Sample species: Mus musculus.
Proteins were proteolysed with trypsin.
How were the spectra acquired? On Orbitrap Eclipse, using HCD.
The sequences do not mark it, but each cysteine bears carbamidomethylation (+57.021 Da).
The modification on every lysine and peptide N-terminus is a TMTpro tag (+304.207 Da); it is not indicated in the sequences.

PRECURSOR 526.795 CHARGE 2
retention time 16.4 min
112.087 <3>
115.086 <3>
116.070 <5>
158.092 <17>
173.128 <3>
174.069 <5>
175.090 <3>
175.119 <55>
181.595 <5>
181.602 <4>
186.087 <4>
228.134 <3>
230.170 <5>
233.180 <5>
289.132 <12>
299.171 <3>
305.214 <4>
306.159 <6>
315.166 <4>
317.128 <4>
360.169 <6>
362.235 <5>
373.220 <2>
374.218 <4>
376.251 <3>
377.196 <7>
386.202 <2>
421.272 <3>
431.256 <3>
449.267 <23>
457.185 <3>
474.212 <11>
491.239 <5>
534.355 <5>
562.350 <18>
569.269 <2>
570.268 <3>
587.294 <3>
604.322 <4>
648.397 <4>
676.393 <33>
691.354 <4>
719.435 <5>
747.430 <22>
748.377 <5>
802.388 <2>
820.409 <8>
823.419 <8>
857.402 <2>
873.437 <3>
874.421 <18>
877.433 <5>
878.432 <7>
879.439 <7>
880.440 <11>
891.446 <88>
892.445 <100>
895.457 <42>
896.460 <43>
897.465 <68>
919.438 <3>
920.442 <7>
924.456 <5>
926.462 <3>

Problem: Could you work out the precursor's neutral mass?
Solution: The m/z less the proton mass (1.00728), all multiplied by 2, is 1051.575 Da.

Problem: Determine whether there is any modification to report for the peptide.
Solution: No modifications to list.

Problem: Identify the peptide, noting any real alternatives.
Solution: GSINAMR
Estimated confidence: 0.99

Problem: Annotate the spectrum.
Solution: imm(R-NH3) = 112.087, y1-NH3 = 158.092, y1 = 175.119, y2-NH3 = 289.132, int INA = 299.171, intact tag = 305.214, y2 = 306.159, int SIN = 315.166, int NAM = 317.128, y3-NH3 = 360.169, b1 = 362.235, y3 = 377.196, int SINA = 386.202, a2 = 421.272, b2-H2O = 431.256, b2 = 449.267, y4-NH3 = 474.212, y4 = 491.239, a3 = 534.355, b3 = 562.350, y5-NH3 = 587.294, y5 = 604.322, a4 = 648.397, b4 = 676.393, y6 = 691.354, a5 = 719.435, b5 = 747.430